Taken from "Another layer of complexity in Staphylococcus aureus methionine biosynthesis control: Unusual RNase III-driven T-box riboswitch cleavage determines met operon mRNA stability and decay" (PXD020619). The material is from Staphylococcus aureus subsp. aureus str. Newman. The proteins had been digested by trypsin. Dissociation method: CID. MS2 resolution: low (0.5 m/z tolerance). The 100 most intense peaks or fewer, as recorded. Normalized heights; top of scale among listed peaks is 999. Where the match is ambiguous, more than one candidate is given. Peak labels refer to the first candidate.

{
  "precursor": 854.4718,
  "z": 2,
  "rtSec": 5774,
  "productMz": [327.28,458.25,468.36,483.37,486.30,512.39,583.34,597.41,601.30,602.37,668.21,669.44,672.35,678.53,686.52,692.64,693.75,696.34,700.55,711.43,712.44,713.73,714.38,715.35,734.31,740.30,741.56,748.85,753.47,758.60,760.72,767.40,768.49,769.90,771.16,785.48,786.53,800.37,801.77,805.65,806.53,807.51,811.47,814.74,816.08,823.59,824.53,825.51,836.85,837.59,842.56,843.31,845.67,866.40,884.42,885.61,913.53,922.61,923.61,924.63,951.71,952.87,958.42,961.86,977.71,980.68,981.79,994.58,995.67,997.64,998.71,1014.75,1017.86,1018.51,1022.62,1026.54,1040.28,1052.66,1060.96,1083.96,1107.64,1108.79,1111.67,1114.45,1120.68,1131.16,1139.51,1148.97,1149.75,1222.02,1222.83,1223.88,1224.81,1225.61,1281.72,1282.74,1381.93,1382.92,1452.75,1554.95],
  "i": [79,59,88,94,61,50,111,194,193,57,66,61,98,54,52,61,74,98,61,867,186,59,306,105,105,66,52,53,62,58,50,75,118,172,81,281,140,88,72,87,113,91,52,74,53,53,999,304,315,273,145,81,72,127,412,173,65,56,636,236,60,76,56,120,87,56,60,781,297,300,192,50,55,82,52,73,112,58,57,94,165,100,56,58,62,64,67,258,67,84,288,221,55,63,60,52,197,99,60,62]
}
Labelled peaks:
327.28,y3+
483.37,y5+
597.41,y6+
711.43,y7+
824.53,y8+
923.61,y9+
994.58,y10+
1107.64,y11+
1222.83,y12+
486.30,b5+
601.30,b6+
714.38,b7+
785.48,b8+
884.42,b9+
997.64,b10+
1111.67,b11+
1225.61,b12+
1282.74,b13+
1381.93,b14+
1452.75,b15+
806.53,y8-H2O+
468.36,b5-H2O+
583.34,b6-H2O+
696.34,b7-H2O+
767.40,b8-H2O+
458.25,a5+
686.52,a7+
845.67,precursor-H2O++
602.37,b6+ isotope
712.44,y7+ isotope
715.35,b7+ isotope
786.53,b8+ isotope
825.51,y8+ isotope
885.61,b9+ isotope
924.63,y9+ isotope
995.67,y10+ isotope
998.71,b10+ isotope
1108.79,y11+ isotope
1223.88,y12+ isotope
1382.92,b14+ isotope
ID: ALSDVDIAVINNGVATK(+8) [99%]
PTMs: a heavy SILAC label on K17
Elemental formula: C67[13C]6H126N18[15N]2O26
Precursor mass error: -0.2 ppm
Source protein: Lipoprotein (NWMN_0428, A0A0H3K722)
Residues: 182-198
Protein's organism: Staphylococcus aureus
Precursor neutral mass: 1706.929 Da
Order not shown by the fragments: A1-V5, T16-K17